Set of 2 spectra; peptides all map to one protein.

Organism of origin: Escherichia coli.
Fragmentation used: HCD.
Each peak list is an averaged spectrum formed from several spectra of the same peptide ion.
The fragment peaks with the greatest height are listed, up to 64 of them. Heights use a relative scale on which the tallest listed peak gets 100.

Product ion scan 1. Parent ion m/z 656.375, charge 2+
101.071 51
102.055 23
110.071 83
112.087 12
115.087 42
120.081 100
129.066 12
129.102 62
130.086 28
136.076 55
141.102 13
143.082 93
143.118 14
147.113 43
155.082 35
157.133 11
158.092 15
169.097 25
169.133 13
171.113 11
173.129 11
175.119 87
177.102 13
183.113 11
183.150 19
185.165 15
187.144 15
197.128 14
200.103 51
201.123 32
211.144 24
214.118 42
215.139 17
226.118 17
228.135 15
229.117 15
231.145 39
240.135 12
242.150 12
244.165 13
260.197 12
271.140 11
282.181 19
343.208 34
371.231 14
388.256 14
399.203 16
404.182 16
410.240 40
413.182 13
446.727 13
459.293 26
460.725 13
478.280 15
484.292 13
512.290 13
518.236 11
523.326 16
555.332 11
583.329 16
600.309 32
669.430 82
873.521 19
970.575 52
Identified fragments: [(147.113, "y(1)"), (260.197, "y(2)"), (388.256, "y(3)"), (459.293, "y(4)"), (669.430, "y(6)"), (873.521, "y(8)"), (970.575, "y(9)"), (143.082, "b(2)"), (214.118, "b(3)"), (129.102, "y(1)-H2O"), (130.086, "y(1)-NH3"), (371.231, "y(3)-NH3"), (115.087, "a(2)"), (271.140, "AAQ internal"), (282.181, "PLA internal"), (399.203, "PGFP internal"), (410.240, "PLAQ internal"), (512.290, "PGFPL internal"), (523.326, "PLAQL internal"), (583.329, "PGFPLA internal"), (101.071, "imm(Q)"), (120.081, "imm(F)")]
Best candidate: AAAQPGFPLAQLK (firm)

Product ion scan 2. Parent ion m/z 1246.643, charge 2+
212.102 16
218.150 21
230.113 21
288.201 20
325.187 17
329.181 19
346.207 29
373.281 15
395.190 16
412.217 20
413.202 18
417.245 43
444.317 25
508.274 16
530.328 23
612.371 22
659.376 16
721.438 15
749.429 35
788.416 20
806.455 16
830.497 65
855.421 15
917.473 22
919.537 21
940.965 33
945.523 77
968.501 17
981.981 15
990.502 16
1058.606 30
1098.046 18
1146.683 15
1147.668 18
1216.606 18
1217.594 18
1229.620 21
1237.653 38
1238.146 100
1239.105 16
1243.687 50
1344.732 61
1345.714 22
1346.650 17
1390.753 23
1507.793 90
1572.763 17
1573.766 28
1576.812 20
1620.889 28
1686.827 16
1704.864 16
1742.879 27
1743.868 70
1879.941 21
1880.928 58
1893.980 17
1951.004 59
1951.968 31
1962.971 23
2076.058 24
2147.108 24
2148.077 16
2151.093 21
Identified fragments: [(218.150, "y(2)"), (346.207, "y(3)"), (417.245, "y(4)"), (530.328, "y(5)"), (659.376, "y(6)"), (788.416, "y(7)"), (1217.594, "y(10)"), (1346.650, "y(11)"), (1573.766, "y(13)"), (1686.827, "y(14)"), (1743.868, "y(15)"), (1880.928, "y(16)"), (940.965, "y(16)++"), (990.502, "y(17)++"), (1098.046, "y(19)++"), (612.371, "b(6)"), (749.429, "b(7)"), (806.455, "b(8)"), (919.537, "b(9)"), (1146.683, "b(11)"), (1390.753, "b(13)"), (1576.812, "b(14)"), (1704.864, "b(15)"), (917.473, "b(16)++"), (1962.971, "b(17)"), (981.981, "b(17)++"), (2076.058, "b(18)"), (2147.108, "b(19)"), (329.181, "y(3)-NH3"), (721.438, "a(7)"), (1237.653, "precursor-H2O++"), (1238.146, "precursor-NH3++"), (1147.668, "b(11) iso1"), (2148.077, "b(19) iso1")]
Best candidate: ALLTNVHGLNLEN(+0.98)WQEELAQAK (good) or ALLTNVHGLN(+0.98)LENWQEELAQAK (speculative)
The fragments leave the site open.

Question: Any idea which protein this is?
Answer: Bifunctional aspartokinase/homoserine dehydrogenase 1 (thrA, P00561).

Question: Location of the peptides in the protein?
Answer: AAAQPGFPLAQLK (79-91), ALLTNVHGLNLENWQEELAQAK (508-529).

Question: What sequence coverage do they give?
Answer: Coverage 4% (35/820 residues).